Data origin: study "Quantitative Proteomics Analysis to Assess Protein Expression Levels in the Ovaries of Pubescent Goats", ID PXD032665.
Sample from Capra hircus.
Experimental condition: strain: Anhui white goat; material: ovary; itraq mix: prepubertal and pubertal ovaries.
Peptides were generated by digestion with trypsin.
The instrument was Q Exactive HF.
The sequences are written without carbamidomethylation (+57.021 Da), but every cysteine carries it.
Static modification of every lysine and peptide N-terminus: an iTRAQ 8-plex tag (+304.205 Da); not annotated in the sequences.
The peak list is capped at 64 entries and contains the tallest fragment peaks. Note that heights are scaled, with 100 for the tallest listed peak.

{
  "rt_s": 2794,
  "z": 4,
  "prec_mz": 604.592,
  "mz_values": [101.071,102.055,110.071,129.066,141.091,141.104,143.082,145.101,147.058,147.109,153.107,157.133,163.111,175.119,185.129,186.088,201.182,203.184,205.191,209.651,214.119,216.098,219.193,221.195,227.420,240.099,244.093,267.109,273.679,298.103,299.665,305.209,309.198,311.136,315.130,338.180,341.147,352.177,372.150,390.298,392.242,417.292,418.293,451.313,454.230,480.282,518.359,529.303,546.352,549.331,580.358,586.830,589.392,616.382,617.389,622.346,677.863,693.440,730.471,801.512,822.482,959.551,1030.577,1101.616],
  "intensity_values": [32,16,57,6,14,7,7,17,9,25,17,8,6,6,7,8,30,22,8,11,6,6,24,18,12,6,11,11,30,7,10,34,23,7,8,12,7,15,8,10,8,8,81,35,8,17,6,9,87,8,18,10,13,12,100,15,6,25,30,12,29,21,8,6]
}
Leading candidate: LQALANEQAAAAHELEK (99%)
Formula: C91[13C]14H175N29[15N]2O33
Calculated mass: 2414.3379 Da
Intensity explained: 64%
Backbone bonds with an ion: 14 of 16
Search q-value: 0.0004
Protein match: Kinectin 1 (KTN1, A0A452G2D4)
Protein positions: 649-665
Protein's organism: Capra hircus
Order not shown by the fragments: N6-Q8
Annotation:
ion	m/z
b3	617.389
b2	546.352
b1	418.293
imm(H)	110.071
y1	451.313
tag ion	305.209
imm(Q)	101.071
b4	730.471
y4	822.482
y3	693.440
y5	959.551
y2	580.358
imm(E)	102.055
y9++	622.346
a3	589.392
b5	801.512
int NE	244.093
int HE	267.109
a1	390.298
y8++	586.830
int NEQ	372.150
y6	1030.577
int AL-CO	157.133
int AN	186.088
int ANE	315.130
int AL	185.129
int AA	143.082
int AAA	214.119
y10-NH3++	677.863
int NE-CO	216.098
a2	518.359
y7	1101.616